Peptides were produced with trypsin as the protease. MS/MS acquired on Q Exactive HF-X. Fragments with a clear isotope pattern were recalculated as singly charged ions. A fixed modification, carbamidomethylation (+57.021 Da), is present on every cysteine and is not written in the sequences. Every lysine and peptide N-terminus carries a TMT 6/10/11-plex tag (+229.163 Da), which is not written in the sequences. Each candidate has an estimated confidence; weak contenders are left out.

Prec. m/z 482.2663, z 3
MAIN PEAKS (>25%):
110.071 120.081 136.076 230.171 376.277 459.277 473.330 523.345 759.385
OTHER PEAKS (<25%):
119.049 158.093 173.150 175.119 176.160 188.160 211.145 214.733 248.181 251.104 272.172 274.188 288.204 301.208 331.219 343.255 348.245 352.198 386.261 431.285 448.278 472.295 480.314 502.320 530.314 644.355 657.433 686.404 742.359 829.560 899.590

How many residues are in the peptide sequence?
8 residues in total.

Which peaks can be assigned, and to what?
[(376.28, "y1 +K"), (523.35, "y2 +F"), (686.40, "y3 +Y"), (331.22, "b1 +T"), (459.28, "b2 +Q"), (530.31, "b3 +A"), (644.36, "b4 +N"), (759.39, "b5 +D"), (742.36, "b5-NH3"), (431.29, "a2"), (502.32, "a3"), (120.08, "immonium F"), (136.08, "immonium Y"), (230.17, "cleaved tag")]

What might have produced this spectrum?
TQANDYFK
Chance of being right: 99%

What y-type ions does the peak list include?
y1, y2 and y3.

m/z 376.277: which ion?
You are looking at y1 at m/z 376.277, which corresponds to the last residue (K), charge 1+.

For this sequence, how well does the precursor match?
The theoretical m/z is 482.2661, which gives an error of +0.5 ppm.